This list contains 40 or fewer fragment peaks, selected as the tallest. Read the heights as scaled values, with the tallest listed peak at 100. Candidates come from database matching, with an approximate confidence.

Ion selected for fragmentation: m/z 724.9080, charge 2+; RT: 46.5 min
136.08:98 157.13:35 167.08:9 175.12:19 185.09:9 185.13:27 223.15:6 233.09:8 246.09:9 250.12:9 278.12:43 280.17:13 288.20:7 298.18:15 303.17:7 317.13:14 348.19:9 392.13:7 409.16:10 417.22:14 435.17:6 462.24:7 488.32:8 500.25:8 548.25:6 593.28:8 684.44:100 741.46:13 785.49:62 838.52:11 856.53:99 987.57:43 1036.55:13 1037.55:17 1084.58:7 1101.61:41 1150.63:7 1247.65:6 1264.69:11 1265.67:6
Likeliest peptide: ALYNMATPVSILR (0.99)
Modifications: none
Chemical formula: C65H109N17O18S
Precursor mass error: +10.8 ppm
Backbone bonds with an ion: 9 of 12
Measured neutral mass: 1447.801 Da
Termini: one end was not made by the enzyme
Residues whose order the peaks leave open: A1-L2, P8-V9, S10-I11
Peak labels:
684.44: y6
856.53: y8
136.08: Imm-Y
785.49: y7
278.12: internal YN
987.57: y9
1101.61: y10
157.13: a2
185.13: b2
175.12: y1
298.18: internal TPV
317.13: internal NMA
280.17: internal TPV-H2O
838.52: y8-H2O
409.16: internal YNM
250.12: internal YN-CO
348.19: b3
246.09: internal NM
488.32: y4
593.28: b5
288.20: y2
1084.58: y10-NH3
462.24: b4
1247.65: y11-NH3

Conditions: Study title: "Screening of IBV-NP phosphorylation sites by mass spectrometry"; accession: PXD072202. The study's record names Influenza B virus and Influenza B virus (B/Yamanashi/61/2008). The sample: strain: B/Yamanashi/61/2008; extract: in-gel tryptic digest. Protein cleavage by trypsin. The measurements were made on Q Exactive.